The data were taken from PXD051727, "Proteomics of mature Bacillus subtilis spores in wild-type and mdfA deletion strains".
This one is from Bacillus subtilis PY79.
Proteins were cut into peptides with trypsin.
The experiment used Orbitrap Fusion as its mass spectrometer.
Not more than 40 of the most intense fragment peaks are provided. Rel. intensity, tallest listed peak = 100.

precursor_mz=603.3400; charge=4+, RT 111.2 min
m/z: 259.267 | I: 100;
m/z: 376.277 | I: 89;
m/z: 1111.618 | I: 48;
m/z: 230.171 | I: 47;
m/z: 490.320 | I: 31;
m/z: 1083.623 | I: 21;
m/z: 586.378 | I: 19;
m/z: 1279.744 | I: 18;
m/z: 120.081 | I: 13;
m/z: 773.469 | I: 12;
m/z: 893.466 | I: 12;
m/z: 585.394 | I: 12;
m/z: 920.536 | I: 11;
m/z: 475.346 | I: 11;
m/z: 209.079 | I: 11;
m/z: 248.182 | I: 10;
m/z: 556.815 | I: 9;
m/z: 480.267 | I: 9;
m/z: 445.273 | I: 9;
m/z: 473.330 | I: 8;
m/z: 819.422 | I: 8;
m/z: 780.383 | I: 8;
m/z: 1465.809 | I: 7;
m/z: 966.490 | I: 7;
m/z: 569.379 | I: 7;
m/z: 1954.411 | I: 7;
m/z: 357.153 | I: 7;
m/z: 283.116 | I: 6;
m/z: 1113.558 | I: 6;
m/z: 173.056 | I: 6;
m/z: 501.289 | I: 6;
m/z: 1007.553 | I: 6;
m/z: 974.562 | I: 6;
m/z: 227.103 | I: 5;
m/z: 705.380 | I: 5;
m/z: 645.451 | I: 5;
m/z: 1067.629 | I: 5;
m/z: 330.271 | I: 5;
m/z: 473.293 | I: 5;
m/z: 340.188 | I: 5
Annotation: y_1 +K(tmt) = 376.28, y_2 +V = 475.35, y_4 +GI = 645.45, b_2 +(tmt)-YS = 480.27, b_4 +PQ = 705.38, b_5 +N = 819.42, b_6 +F = 966.49, b_7 +F = 1113.56, internal-PEI = 340.19, Imm-F = 120.08, whole tag = 230.17
Peptide: (tmt)-YSPQNFFPEIIEAGIVK(tmt)
Match confidence: very high
Mods: a TMT 6/10/11-plex tag on the N-terminus and a TMT 6/10/11-plex tag on K17; Elemental formula: C109[13C]8H178N22[15N]2O30; Mass error: -1.7 ppm; Share of listed intensity explained: 33%; Bonds covered: 8 of 16; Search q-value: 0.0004; Protein: Probable 3'-5' exonuclease KapD (kapD, O05231); Species: Bacillus subtilis